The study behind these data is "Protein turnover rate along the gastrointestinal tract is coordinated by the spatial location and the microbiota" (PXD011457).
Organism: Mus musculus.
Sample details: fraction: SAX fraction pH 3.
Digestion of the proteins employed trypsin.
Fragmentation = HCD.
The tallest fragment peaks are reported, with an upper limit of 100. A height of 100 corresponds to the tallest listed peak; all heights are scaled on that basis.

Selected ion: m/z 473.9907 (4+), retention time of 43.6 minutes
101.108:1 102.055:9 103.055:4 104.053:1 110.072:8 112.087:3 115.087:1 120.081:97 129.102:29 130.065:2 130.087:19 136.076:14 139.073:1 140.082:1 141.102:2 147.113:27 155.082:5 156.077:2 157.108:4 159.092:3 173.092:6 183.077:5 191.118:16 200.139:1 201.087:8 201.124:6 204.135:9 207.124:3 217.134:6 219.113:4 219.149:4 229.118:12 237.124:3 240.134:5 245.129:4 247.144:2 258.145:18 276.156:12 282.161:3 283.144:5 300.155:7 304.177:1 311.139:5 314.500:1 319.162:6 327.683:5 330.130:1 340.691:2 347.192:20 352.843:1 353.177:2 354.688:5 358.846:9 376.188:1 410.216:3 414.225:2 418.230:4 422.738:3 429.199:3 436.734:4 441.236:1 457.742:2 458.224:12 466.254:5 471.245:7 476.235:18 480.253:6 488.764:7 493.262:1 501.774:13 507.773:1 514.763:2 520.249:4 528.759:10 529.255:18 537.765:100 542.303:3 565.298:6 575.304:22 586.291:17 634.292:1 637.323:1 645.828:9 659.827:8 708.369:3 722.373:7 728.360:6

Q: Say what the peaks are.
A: 147.113 y1, 276.156 y2, 347.192 y3, 476.235 y4, 575.304 y5, 722.373 y6, 410.216 y7++, 304.177 b2, 441.236 b3, 327.683 b5++, 436.734 b7++, 480.253 b8++, 537.765 b9++, 358.846 b9+++, 586.291 b10++, 659.827 b11++, 129.102 y1-H2O, 130.087 y1-NH3, 258.145 y2-H2O, 458.224 y4-H2O, 353.177 y6-NH3++, 708.369 b6-NH3, 354.688 b6-NH3++, 471.245 b8-H2O++, 528.759 b9-H2O++, 529.255 b9-NH3++, 173.092 EA-CO internal, 183.077 EA-H2O internal, 191.118 AF-CO internal, 201.087 EA internal, 201.124 VE-CO internal, 217.134 PF-CO internal, 219.113 AF internal, 219.149 FV-CO internal, 229.118 VE internal, 245.129 PF internal, 247.144 FV internal, 300.155 VEA internal, 330.130 EAE internal, 376.188 FVE internal, 429.199 VEAE internal, 101.108 Imm-K, 102.055 Imm-E, 110.072 Imm-H, 112.087 Imm-R-NH3, 120.081 Imm-F

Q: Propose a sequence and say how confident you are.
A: RFHGRAFSDPFVEAEK
Reliability: very high, 99%

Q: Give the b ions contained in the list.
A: b2, b3, b5, b7, b8, b9, b10 and b11.